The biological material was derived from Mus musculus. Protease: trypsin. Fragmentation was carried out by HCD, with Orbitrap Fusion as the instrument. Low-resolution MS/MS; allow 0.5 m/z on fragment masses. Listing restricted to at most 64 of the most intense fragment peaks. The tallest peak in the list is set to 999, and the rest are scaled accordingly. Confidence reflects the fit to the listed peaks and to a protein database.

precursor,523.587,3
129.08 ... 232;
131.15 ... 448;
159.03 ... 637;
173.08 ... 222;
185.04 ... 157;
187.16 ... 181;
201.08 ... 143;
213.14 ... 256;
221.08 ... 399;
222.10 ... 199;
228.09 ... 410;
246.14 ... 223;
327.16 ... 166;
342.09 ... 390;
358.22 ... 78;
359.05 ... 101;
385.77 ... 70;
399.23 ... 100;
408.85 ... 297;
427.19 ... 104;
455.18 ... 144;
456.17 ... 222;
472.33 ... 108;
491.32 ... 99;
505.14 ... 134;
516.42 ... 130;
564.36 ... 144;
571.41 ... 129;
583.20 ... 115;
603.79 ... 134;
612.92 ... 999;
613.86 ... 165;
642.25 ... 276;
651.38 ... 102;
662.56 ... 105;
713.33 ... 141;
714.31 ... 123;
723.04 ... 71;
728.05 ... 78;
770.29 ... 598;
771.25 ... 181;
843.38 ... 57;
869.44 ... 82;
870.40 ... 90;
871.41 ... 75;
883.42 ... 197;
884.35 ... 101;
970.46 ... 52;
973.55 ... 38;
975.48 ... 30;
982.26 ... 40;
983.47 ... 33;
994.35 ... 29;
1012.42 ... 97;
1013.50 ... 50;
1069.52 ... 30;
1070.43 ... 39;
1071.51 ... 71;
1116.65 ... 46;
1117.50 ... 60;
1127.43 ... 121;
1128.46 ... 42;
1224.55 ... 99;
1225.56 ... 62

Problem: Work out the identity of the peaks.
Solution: a2+ 131.15, b4++ 173.08, b3-H2O+ 228.09, b3+ 246.14, b4-H2O+ 327.16, y7++ 385.77, y3+ 399.23, y11+++ 408.85, b10-H2O++ 455.18, y4+ 456.17, y10++ 564.36, y11-H2O++ 603.79, y11++ 612.92, y5+ 642.25, y12++ 662.56, y6+ 713.33, y7+ 770.29, y7+ isotope 771.25, y8+ 883.42, y8+ isotope 884.35, y9-H2O+ 994.35, y9+ 1012.42, y9+ isotope 1013.50, y10+ 1127.43, y10+ isotope 1128.46, y11+ 1224.55, y11+ isotope 1225.56

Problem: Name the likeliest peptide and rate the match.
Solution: SASVPDELGAWGHSR
Reliability: confident

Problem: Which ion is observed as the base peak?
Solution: Ion y11++ is the peak at m/z 612.92: the last 11 residues (PDELGAWGHSR), charge 2+.